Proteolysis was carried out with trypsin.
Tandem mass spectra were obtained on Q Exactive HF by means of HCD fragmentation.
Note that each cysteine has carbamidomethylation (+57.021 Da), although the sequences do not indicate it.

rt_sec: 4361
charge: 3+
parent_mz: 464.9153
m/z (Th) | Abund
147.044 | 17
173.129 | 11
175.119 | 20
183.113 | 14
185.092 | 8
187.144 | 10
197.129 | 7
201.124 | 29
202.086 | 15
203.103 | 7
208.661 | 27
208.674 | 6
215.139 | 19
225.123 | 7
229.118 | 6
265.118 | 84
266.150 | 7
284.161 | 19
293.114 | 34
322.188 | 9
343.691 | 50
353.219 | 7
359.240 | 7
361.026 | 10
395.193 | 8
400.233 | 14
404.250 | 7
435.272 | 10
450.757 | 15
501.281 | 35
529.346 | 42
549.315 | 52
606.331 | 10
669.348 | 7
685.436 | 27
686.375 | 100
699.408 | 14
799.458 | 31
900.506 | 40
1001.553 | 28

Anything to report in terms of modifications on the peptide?
None to report.

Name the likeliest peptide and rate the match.
YEVTTIHNLFR
Certainty: 0.99

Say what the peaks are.
686.375 (y5) | 265.118 (a2) | 549.315 (y4) | 343.691 (y5(2+)) | 900.506 (y7) | 501.281 (y8(2+)) | 293.114 (b2) | 799.458 (y6) | 201.124 (int. VT) | 1001.553 (y8) | 175.119 (y1) | 215.139 (int. TI) | 450.757 (y7(2+)) | 183.113 (int. VT-18) | 400.233 (y6(2+)) | 173.129 (int. VT-28) | 187.144 (int. TI-28) | 435.272 (y3) | 606.331 (y10-18(2+)) | 322.188 (y2) | 185.092 (int. TT-18) | 203.103 (int. TT) | 197.129 (int. TI-18) | 669.348 (y5-17) | 229.118 (int. EV)

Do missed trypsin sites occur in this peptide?
Count: 0.